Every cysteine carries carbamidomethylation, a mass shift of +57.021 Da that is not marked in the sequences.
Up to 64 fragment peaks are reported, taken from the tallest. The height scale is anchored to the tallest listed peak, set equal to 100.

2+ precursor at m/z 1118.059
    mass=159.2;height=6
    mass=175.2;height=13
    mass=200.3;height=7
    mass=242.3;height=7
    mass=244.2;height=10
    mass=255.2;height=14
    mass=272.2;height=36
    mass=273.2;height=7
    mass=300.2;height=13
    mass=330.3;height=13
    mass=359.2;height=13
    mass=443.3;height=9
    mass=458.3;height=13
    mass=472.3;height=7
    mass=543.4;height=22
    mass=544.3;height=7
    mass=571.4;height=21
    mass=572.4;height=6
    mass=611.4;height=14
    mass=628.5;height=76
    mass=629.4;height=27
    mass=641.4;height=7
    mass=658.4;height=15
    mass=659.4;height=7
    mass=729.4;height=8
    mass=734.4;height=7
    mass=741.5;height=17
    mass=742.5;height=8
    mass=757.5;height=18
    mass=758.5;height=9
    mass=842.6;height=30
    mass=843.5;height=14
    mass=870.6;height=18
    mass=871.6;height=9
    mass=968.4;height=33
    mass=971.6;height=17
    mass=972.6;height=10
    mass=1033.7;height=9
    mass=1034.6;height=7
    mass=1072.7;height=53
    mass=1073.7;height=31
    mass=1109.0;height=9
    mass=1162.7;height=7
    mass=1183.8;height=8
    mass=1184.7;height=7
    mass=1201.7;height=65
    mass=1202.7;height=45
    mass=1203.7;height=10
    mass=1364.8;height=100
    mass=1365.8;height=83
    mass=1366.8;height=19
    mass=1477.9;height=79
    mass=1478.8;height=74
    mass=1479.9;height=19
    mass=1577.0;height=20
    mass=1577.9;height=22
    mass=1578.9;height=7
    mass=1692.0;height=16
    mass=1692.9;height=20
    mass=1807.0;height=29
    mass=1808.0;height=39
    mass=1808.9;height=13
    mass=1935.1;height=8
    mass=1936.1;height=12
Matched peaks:
- y1, 175.2
- a2, 272.2
- b2, 300.2
- b4, 543.4
- b4 13C, 544.3
- y5-NH3, 611.4
- y5, 628.5
- y5 13C, 629.4
- b5-NH3, 641.4
- b5, 658.4
- b5 13C, 659.4
- a6, 729.4
- y6, 741.5
- y6 13C, 742.5
- b6, 757.5
- b6 13C, 758.5
- y7, 842.6
- y7 13C, 843.5
- b7, 870.6
- b7 13C, 871.6
- y16^2, 968.4
- y8, 971.6
- y8 13C, 972.6
- b8, 1033.7
- b8 13C, 1034.6
- y9, 1072.7
- y9 13C, 1073.7
- b9, 1162.7
- y10-H2O, 1183.8
- y10, 1201.7
- y10 13C, 1202.7
- y11, 1364.8
- y11 13C, 1365.8
- y12, 1477.9
- y12 13C, 1478.8
- y13, 1577.0
- y13 13C, 1577.9
- y14, 1692.0
- y14 13C, 1692.9
- y15, 1807.0
- y15 13C, 1808.0
- y16, 1935.1
Call: WLKDDVLYETETLPNLER selected as M+1
Estimated confidence: 0.25
Next best: WLKDDVLYETETLPN[Deamidated]LER - 0.05; other - 0.70
A deamidated peptide is hard to tell from a heavier isotope of the unmodified one.

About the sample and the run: Organism: Homo sapiens. Enzymatic digestion was performed using trypsin. Instrument: Orbitrap Fusion Lumos (fragmentation by HCD). Fragments were measured at unit resolution, so match them within 0.5 m/z.